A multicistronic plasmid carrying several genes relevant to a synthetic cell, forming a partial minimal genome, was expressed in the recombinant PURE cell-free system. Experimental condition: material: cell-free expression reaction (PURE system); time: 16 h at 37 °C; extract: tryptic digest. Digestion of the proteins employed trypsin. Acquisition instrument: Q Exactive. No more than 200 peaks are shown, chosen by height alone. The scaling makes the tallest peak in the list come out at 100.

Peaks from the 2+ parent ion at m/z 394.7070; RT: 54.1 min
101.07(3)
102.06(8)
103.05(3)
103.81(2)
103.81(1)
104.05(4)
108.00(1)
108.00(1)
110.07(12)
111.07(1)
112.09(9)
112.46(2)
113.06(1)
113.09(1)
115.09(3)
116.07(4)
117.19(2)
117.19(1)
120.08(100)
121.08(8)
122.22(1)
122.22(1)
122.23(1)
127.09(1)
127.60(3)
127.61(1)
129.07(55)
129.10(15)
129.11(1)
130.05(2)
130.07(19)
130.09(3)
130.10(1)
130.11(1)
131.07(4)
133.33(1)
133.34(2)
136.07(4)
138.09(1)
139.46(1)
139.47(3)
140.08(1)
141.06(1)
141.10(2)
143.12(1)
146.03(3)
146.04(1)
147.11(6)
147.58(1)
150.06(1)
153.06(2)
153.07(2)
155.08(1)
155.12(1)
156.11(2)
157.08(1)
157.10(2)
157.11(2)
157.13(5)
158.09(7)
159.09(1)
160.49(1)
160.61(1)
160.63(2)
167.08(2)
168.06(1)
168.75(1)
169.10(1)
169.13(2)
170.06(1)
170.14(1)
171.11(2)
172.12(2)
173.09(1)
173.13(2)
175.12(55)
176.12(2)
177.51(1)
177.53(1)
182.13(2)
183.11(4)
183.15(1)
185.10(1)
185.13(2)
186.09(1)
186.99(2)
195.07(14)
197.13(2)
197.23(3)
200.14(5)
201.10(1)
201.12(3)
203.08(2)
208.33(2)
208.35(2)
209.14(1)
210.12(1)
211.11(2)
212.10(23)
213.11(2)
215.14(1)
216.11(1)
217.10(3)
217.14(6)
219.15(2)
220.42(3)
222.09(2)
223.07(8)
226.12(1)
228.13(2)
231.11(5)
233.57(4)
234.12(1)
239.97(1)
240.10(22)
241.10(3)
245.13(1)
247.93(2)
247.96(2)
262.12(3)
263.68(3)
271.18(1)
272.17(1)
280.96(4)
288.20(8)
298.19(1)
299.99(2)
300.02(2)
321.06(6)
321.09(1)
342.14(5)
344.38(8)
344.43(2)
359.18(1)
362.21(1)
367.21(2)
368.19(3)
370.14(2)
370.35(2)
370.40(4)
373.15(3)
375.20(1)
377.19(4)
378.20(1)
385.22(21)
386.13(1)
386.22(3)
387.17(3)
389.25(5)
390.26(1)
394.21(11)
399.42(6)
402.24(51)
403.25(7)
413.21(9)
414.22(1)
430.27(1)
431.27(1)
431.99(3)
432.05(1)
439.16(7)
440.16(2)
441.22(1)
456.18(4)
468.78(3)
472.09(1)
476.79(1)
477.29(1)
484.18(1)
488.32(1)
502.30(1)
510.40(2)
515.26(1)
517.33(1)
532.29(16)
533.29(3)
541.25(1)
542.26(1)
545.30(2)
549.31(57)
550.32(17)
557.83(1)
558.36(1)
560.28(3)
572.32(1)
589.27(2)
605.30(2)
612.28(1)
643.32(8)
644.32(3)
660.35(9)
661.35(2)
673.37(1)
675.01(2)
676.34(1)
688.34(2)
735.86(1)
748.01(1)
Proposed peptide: QGGSGNIR (prob. 0.75)
Precursor neutral mass: 787.399 Da
Interpreted peaks: y1 +R (175.12); y2 +I (288.20); y3 +N (402.24); y7 (660.35); b2 +QG (186.09); b5 +GSG (387.17); y1-H2O (157.11); y2-NH3 (271.18); y3-NH3 (385.22); y7-NH3 (643.32); b5-NH3 (370.14); b6-NH3 (484.18); a1 (101.07); a2 (158.09); immonium R-NH3 (112.09); immonium R (129.11); immonium R-NH3 isotope (113.09); y1 isotope (176.12); y3-NH3 isotope (386.22); y3 isotope (403.25); y7-NH3 isotope (644.32); y7 isotope (661.35)